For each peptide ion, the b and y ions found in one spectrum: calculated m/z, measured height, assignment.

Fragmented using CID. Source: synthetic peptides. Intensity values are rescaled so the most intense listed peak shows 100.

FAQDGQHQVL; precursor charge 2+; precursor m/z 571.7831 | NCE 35
219.113;6 = b2
231.170;3 = y2
341.188;1 = y6^2
347.171;6 = b3
359.229;1 = y3
392.672;1 = b7^2
456.702;14 = b8^2
462.198;28 = b4
462.730;28 = y8^2
496.288;8 = y4
498.249;8 = y9^2
506.236;100 = b9^2
519.220;2 = b5
624.346;1 = y5
647.278;3 = b6
681.368;12 = y6
784.337;4 = b7
796.395;14 = y7
912.396;7 = b8
924.453;5 = y8
995.490;1 = y9
1011.464;3 = b9

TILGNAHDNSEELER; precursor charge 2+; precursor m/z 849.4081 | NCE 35
304.162;2 = y2
328.223;2 = b3
354.195;2 = b7^2
385.245;2 = b4
411.709;1 = b8^2
417.246;7 = y3
438.707;1 = y7^2
496.220;1 = y8^2
499.287;2 = b5
512.246;7 = b10^2
546.288;8 = y4
564.749;14 = y9^2
570.325;9 = b6
576.768;1 = b11^2
600.268;5 = y10^2
641.289;1 = b12^2
657.289;15 = y11^2
675.331;6 = y5
685.800;43 = y12^2
707.383;14 = b7
742.342;100 = y13^2
762.352;9 = b14^2
762.363;9 = y6
798.884;4 = y14^2
822.410;19 = b8
876.406;32 = y7
936.453;6 = b9
991.433;46 = y8
1023.485;1 = b10
1128.492;61 = y9
1152.528;9 = b11
1199.529;24 = y10
1281.571;5 = b12
1313.572;8 = y11
1370.593;16 = y12
1394.655;4 = b13
1483.677;7 = y13
1523.697;12 = b14

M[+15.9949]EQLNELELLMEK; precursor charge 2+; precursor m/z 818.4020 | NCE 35
276.155;11 = y2
277.085;16 = b2
405.144;26 = b3
407.196;38 = y3
438.249;1 = y7^2
518.228;26 = b4
520.280;37 = y4
559.792;11 = y9^2
616.334;12 = y10^2
632.271;18 = b5
633.364;45 = y5
680.363;19 = y11^2
761.313;36 = b6
762.407;54 = y6
874.398;11 = b7
875.491;36 = y7
1003.440;20 = b8
1004.533;36 = y8
1116.524;24 = b9
1118.576;100 = y9
1229.608;43 = b10
1231.660;53 = y10
1359.719;39 = y11
1360.649;42 = b11
1488.761;29 = y12
1489.691;26 = b12

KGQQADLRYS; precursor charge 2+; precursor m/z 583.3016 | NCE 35
186.124;1 = b2
257.143;1 = b5^2
269.113;2 = y2
314.182;3 = b3
327.166;1 = y5^2
371.198;1 = b7^2
425.214;10 = y3
442.241;2 = b4
449.249;16 = b8^2
490.743;5 = y8^2
513.278;6 = b5
519.254;2 = y9^2
530.780;63 = b9^2
538.298;100 = y4
628.305;65 = b6
653.325;9 = y5
724.362;12 = y6
741.389;4 = b7
852.421;11 = y7
897.490;2 = b8
980.480;3 = y8
1037.501;23 = y9
1060.553;1 = b9

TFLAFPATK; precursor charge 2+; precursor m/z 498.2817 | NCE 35
147.113;1 = y1
249.123;42 = b2
282.163;1 = y5^2
319.198;1 = y3
362.207;20 = b3
374.224;6 = y7^2
416.250;11 = y4
433.245;13 = b4
447.758;2 = y8^2
563.319;28 = y5
580.313;5 = b5
634.356;46 = y6
677.366;1 = b6
747.440;100 = y7
748.403;31 = b7
849.451;1 = b8
894.508;1 = y8

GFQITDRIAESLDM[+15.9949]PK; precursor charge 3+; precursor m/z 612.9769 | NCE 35
205.097;3 = b2
244.166;8 = y2
310.160;2 = y5^2
333.156;14 = b3
353.676;8 = y6^2
391.201;11 = y3
409.711;13 = b7^2
418.197;7 = y7^2
446.240;14 = b4
453.715;8 = y8^2
466.253;16 = b8^2
501.772;61 = b9^2
506.228;100 = y4
510.258;9 = y9^2
547.287;18 = b5
566.293;38 = b10^2
619.312;14 = y5
645.822;14 = y11^2
662.314;2 = b6
666.351;58 = b12^2
696.345;57 = y12^2
706.344;36 = y6
723.865;14 = b13^2
752.887;62 = y13^2
797.383;39 = b14^2
816.917;39 = y14^2
818.416;27 = b7
835.387;42 = y7
845.909;13 = b15^2
890.451;6 = y15^2
906.424;19 = y8
931.500;12 = b8
1002.537;9 = b9
1019.508;1 = y9
1131.579;4 = b10
1175.609;1 = y10
1446.722;1 = b13

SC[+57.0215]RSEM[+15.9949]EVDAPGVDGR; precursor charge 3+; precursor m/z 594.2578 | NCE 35
174.087;1 = y3^2
175.119;2 = y1
232.140;14 = y2
246.105;2 = b4^2
248.070;1 = b2
252.132;1 = y5^2
300.659;59 = y6^2
310.626;1 = b5^2
336.177;10 = y7^2
347.167;8 = y3
384.144;3 = b6^2
393.691;2 = y8^2
404.171;2 = b3
443.225;4 = y9^2
446.236;8 = y4
448.665;20 = b7^2
491.203;6 = b4
498.200;69 = b8^2
503.257;22 = y5
507.746;5 = y10^2
555.713;42 = b9^2
581.264;6 = y11^2
591.232;1 = b10^2
600.310;100 = y6
620.246;2 = b5
639.758;9 = b11^2
668.269;6 = b12^2
671.347;15 = y7
689.301;5 = y13^2
717.803;9 = b13^2
767.281;6 = b6
767.352;6 = y14^2
775.317;8 = b14^2
786.374;66 = y8
803.827;3 = b15^2
847.367;2 = y15^2
885.442;3 = y9
896.324;5 = b7
995.392;4 = b8
1014.485;4 = y10
1110.419;5 = b9
1161.521;1 = y11
1181.456;22 = b10

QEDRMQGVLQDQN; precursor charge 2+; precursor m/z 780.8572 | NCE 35
258.108;2 = b2
261.119;5 = y2
373.135;2 = b3
376.146;20 = y3
423.182;1 = b7^2
504.205;26 = y4
529.237;7 = b4
529.258;7 = b9^2
593.288;4 = b10^2
594.793;2 = y10^2
617.289;100 = y5
650.801;9 = b11^2
652.307;2 = y11^2
660.277;11 = b5
714.830;32 = b12^2
716.357;12 = y6
773.379;16 = y7
788.336;19 = b6
845.357;6 = b7
901.437;11 = y8
944.425;98 = b8
1032.478;5 = y9
1057.510;45 = b9
1185.568;34 = b10
1188.579;4 = y10
1300.595;14 = b11
1303.606;5 = y11
1428.654;1 = b12
1432.649;1 = y12

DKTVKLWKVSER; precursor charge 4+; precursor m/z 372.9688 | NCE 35
173.092;6 = b3^2
175.119;8 = y1
196.100;2 = y3^2
229.146;1 = b6^3
244.129;6 = b2
245.635;11 = y4^2
286.674;2 = b5^2
291.173;1 = b7^3
304.162;7 = y2
306.512;47 = y7^3
309.682;7 = y5^2
333.871;10 = b8^3
343.216;13 = b6^2
349.210;16 = y8^3
366.894;6 = b9^3
382.233;5 = y9^3
391.194;61 = y3
402.722;53 = y6^2
415.915;100 = y10^3
436.255;4 = b7^2
438.919;1 = b11^3
444.245;13 = b4
458.614;4 = y11^3
459.264;74 = y7^2
490.262;30 = y4
500.303;22 = b8^2
523.311;13 = y8^2
549.837;1 = b9^2
572.340;9 = b5
593.353;1 = b10^2
618.357;10 = y5
623.369;1 = y10^2
685.424;1 = b6
687.417;1 = y11^2
804.436;1 = y6
871.504;2 = b7

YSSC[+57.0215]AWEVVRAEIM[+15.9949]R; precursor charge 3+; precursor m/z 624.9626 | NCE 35
175.119;1 = y1
218.123;1 = y3^2
251.103;7 = b2
318.163;1 = y5^2
322.154;1 = y2
338.135;1 = b3
396.213;3 = y6^2
435.238;1 = y3
445.747;3 = y7^2
495.282;4 = y8^2
498.165;1 = b4
559.803;10 = y9^2
569.202;2 = b5
619.785;1 = b10^2
635.318;5 = y5
652.843;30 = y10^2
655.303;1 = b11^2
688.361;22 = y11^2
755.282;1 = b6
768.377;18 = y12^2
776.367;1 = b13^2
791.419;1 = y6
811.893;100 = y13^2
849.884;1 = b14^2
855.409;28 = y14^2
884.324;1 = b7
890.488;1 = y7
983.393;1 = b8
989.556;1 = y8
1082.461;1 = b9
1118.599;1 = y9

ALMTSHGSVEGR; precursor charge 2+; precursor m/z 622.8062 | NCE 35
175.119;1 = y1
185.128;2 = b2
232.140;23 = y2
316.169;4 = b3
321.157;1 = b6^2
361.183;8 = y3
371.186;18 = y7^2
393.184;1 = b8^2
414.702;8 = y8^2
417.217;5 = b4
460.251;8 = y4
465.225;27 = y9^2
504.249;3 = b5
507.240;2 = b10^2
530.746;98 = y10^2
535.750;1 = b11^2
547.283;17 = y5
587.288;15 = y11^2
604.305;100 = y6
641.308;13 = b6
698.329;10 = b7
741.364;62 = y7
785.361;6 = b8
828.396;48 = y8
884.429;6 = b9
929.444;41 = y9
1013.472;32 = b10
1060.484;18 = y10
1070.494;2 = b11
1173.568;1 = y11

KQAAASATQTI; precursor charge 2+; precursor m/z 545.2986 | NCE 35
233.150;25 = y2
257.161;2 = b2
314.674;1 = b7^2
328.198;5 = b3
361.208;6 = y3
365.198;1 = b8^2
399.235;13 = b4
429.227;6 = b9^2
462.256;25 = y4
470.272;75 = b5
479.751;100 = b10^2
533.293;6 = y5
557.304;11 = b6
620.325;22 = y6
628.341;18 = b7
691.362;9 = y7
729.389;15 = b8
762.399;6 = y8
833.436;4 = y9
857.448;47 = b9
958.495;6 = b10

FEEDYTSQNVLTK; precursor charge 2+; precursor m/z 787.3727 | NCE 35
248.160;8 = y2
277.118;19 = b2
361.245;27 = y3
395.227;1 = y7^2
406.161;12 = b3
445.751;1 = y8^2
460.313;11 = y4
521.188;19 = b4
527.282;2 = y9^2
574.356;31 = y5
649.317;14 = y11^2
684.251;38 = b5
702.414;22 = y6
713.838;4 = y12^2
789.446;1 = y7
872.331;7 = b7
890.494;100 = y8
1000.389;12 = b8
1053.557;39 = y9
1114.432;4 = b9
1168.584;41 = y10
1213.501;33 = b10
1297.627;44 = y11
1326.585;20 = b11
1426.670;2 = y12
1427.633;13 = b12

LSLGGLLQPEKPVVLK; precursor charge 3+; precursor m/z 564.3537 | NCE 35
180.136;1 = y3^2
201.123;5 = b2
260.197;1 = y2
278.197;1 = y5^2
314.207;1 = b3
342.244;1 = y6^2
359.265;1 = y3
371.229;1 = b4
428.250;1 = b5
455.292;3 = y8^2
458.334;2 = y4
519.321;3 = y9^2
541.334;3 = b6
555.386;6 = y5
575.863;8 = y10^2
617.364;1 = b12^2
632.405;4 = y11^2
654.419;1 = b7
660.916;10 = y12^2
666.898;1 = b13^2
683.481;1 = y6
689.427;100 = y13^2
716.432;1 = b14^2
745.969;78 = y14^2
772.974;1 = b15^2
782.477;2 = b8
789.485;33 = y15^2
812.524;1 = y7
879.530;1 = b9
909.577;3 = y8
1008.572;1 = b10
1037.635;1 = y9
1136.667;1 = b11
1150.719;1 = y10
1233.720;1 = b12
1263.803;1 = y11
1320.825;1 = y12
1431.857;1 = b14